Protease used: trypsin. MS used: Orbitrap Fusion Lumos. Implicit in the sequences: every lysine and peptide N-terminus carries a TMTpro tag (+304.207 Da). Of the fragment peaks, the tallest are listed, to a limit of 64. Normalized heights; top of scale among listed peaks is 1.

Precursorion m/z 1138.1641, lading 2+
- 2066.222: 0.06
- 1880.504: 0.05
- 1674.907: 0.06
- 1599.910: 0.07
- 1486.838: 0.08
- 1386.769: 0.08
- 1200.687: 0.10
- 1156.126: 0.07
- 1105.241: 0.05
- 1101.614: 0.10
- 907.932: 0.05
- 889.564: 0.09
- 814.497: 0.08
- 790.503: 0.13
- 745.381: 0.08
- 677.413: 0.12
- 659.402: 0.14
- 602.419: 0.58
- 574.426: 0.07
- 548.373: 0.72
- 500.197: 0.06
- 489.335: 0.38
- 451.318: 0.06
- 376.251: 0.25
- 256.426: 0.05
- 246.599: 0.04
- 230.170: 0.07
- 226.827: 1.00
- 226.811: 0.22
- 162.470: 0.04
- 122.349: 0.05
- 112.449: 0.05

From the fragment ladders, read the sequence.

The precursor at m/z 1138.1641 with charge 2+ has a neutral mass of 2274.314 Da.

Beginning at water plus a proton (19.018), read the y ions from the C-terminus:
y1 451.318: +432.300 = K(+304.21)
y2 548.373: +97.055 = P
y3 677.413: +129.040 = E
y4 790.503: +113.090 = L/I
y5 889.564: +99.061 = V
Gap from the last y ion to MH+: 1385.76 = a gap that this step does not resolve

b-ion ladder, read starting at the N-terminus, from a single proton (1.007):
b1 376.251: +375.244 = A with the terminal +304.21
b2 489.335: +113.084 = L/I
b3 602.419: +113.084 = L/I
b5 814.497: +212.078 = a gap consistent with D + P
b? 1101.614: +287.117 = a gap consistent with T + W
b? 1200.687: +99.073 = V
b? 1386.769: +186.082 = W

Together the steps give ALL{212.078}{287.117}VWVLEPK, with each open stretch written as its mass. Each L may be isoleucine.

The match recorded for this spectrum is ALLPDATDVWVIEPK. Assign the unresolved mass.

PD accounts for the 212.078 gap (calc. 212.080).
ATD accounts for the 287.117 gap (calc. 287.112).
Total: 2274.312 Da calculated, 2274.314 Da from the precursor.

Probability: 0.99
Matched peaks:
mz,ion
451.318,y1
548.373,y2
677.413,y3
790.503,y4
889.564,y5
376.251,b1
489.335,b2
602.419,b3
814.497,b5
1101.614,b8
1200.687,b9
1386.769,b10
659.402,y3-18
574.426,a3
500.197,internal PDATD